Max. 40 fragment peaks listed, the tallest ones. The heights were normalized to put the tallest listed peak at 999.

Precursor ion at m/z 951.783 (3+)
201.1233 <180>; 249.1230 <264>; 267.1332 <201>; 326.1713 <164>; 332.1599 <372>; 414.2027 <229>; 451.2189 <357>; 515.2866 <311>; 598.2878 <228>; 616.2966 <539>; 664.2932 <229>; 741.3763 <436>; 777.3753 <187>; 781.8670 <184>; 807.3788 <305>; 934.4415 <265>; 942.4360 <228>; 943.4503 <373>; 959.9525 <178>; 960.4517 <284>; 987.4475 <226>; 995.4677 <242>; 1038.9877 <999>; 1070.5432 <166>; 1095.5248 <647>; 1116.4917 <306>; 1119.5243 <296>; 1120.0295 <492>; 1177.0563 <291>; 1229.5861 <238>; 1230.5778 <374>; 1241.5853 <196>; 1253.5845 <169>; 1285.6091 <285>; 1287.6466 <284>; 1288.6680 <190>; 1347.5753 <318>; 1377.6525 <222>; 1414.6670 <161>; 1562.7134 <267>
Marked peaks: [(1038.9877, "y19 2+"), (1095.5248, "y20 2+"), (741.3763, "y7"), (1230.5778, "y11"), (515.2866, "y5"), (1177.0563, "y21 2+"), (960.4517, "y17 2+ iso1"), (1562.7134, "y14"), (995.4677, "y18 2+"), (664.2932, "b6"), (1377.6525, "y12"), (777.3753, "b7"), (781.8670, "y14 2+"), (201.1233, "b2"), (959.9525, "y17 2+"), (1070.5432, "y10")]
Plausible peptides: {"VTGDQYISAEQVNAFC[+57.0215]GSK[+57.0215]PEPEAAK": 0.40}
Precursor neutral mass: 2852.327 Da

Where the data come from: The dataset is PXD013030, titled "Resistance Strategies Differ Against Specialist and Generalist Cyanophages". Sample conditions: organism: Synechococcus; treatment: cyanophage infection. Protein digestion was performed with trypsin. For these measurements the instrument was Q Exactive and fragmentation was done by HCD.